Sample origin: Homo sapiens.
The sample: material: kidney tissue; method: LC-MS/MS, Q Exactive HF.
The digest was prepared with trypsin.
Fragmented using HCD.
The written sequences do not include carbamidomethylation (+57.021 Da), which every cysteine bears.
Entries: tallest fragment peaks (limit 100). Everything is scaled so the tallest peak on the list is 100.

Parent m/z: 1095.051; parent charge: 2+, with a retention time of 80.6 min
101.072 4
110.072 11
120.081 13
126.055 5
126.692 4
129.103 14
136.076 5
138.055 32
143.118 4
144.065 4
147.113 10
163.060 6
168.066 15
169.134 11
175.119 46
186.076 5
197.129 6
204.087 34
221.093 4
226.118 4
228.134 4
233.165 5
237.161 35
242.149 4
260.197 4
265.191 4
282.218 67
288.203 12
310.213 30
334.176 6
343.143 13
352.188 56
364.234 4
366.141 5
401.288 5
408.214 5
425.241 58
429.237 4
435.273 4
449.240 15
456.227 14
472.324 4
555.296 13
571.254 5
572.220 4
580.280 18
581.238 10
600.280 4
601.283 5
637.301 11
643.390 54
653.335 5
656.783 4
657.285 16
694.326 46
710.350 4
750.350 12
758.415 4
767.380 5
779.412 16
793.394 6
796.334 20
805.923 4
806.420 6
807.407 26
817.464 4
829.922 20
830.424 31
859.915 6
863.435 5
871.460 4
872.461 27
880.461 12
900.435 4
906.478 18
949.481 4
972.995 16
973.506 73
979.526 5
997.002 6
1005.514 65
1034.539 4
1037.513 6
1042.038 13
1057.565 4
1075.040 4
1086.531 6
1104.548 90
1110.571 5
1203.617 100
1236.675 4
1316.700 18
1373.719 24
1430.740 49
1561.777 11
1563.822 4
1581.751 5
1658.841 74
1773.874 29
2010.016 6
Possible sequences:
1) (ac)-M(ox)LLDPMGGIVMTNDGNAILR	0.90
Molecular formula: C92H157N25O30S3
Theoretical neutral mass: 2188.0690 Da
Protein match: T-complex protein 1 subunit gamma (CCT3, P49368)
Position in protein: 49-68
Organism: Homo sapiens
Measured neutral mass: 2188.087 Da
Residues the ladder does not order: M1-L3, G15-N16
Assigned peaks: 175.119 y1; 288.203 y2; 401.288 y3; 472.324 y4; 643.390 y6; 758.415 y7; 872.461 y8; 973.506 y9; 1104.548 y10; 1203.617 y11; 1316.700 y12; 1373.719 y13; 1430.740 y14; 1561.777 y15; 1658.841 y16; 829.922 y16^2; 1773.874 y17; 1086.531 parent-NH3^2; 228.134 GGI internal; 343.143 PMGG internal; 456.227 PMGGI internal; 555.296 PMGGIV internal; 830.424 y16^2 iso1